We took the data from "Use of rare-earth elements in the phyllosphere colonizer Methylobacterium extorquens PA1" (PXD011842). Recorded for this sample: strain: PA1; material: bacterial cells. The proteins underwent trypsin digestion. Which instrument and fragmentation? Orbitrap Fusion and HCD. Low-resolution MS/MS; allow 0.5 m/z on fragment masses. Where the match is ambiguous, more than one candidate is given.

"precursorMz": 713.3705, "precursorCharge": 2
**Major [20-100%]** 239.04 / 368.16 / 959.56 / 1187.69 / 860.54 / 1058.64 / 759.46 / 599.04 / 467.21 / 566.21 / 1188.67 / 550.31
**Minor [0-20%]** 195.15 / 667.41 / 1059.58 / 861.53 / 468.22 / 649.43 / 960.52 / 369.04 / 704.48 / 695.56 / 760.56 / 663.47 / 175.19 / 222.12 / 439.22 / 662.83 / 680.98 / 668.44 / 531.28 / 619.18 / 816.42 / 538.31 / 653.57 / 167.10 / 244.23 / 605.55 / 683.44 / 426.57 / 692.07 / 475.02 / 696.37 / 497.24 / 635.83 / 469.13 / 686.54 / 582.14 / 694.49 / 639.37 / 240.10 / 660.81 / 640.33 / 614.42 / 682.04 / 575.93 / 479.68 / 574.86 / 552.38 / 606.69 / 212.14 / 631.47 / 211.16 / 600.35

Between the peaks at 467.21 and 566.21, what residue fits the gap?
Gap of 99.00 observed, consistent with residue mass 99.07 for valine (V).

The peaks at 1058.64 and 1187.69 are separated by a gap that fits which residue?
Gap: 129.05 | Match: glutamate (E) | Residue mass: 129.04

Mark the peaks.
y1 (175.19); a2 (211.16); b2-NH3 (222.12); b2 (239.04); b3 (368.16); b3+i (369.04); a4 (439.22); b4 (467.21); b4+i (468.22); a5 (538.31); b5 (566.21); a6 (639.37); b6-H2O (649.43); y12^2 (662.83); b6 (667.41); b6+i (668.44); parent-H2O^2 (704.48); y7 (759.46); y7+i (760.56); y8 (860.54); y8+i (861.53); y9 (959.56); y9+i (960.52); y10 (1058.64); y10+i (1059.58); y11 (1187.69); y11+i (1188.67)

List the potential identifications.
* THEVVTPTSGLER (confidence 99%)

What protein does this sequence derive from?
Cold-shock protein (BK022_25445, A0A1S1NZY6), residues 118 to 130 (shared; other genes: 1).

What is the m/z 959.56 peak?
That peak, m/z 959.56, is y9: the last 9 residues (VTPTSGLER), charge 1+.